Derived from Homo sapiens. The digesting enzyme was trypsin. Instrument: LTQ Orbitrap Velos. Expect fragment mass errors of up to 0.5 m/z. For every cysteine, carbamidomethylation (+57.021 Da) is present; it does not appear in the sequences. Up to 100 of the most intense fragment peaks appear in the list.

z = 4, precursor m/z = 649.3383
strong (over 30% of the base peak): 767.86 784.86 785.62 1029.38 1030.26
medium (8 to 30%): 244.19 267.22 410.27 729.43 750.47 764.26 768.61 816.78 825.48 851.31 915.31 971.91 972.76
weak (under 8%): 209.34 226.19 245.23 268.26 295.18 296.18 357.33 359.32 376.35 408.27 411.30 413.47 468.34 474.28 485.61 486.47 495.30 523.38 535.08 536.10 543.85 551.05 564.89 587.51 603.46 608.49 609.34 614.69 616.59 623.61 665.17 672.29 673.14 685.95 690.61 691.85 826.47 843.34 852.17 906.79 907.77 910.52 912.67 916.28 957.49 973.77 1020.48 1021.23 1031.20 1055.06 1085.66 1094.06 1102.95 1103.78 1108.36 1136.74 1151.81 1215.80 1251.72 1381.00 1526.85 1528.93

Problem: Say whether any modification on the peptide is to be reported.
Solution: No, none.

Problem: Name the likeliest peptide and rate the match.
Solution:
1. FFDLQMQLLDKFPIEGGQKDPK (prob. 0.99)

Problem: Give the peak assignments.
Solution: y2 (244.19), y7 (729.43), y9 2+ (486.47), y11 2+ (608.49), y20 3+ (767.86), b2 (295.18), b3 (410.27), b7 (910.52), b11 2+ (690.61), b12 (1526.85), b12 2+ (764.26), b20 3+ (784.86), y2-H2O (226.19), a2 (267.22), y21 3+ or b21 3+ (816.78), b3 13C (411.30)

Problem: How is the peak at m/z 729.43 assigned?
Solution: m/z 729.43 is y7: the last 7 residues (GGQKDPK), charge 1+.

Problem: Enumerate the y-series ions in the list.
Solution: y2, y7, y9, y11 and y20.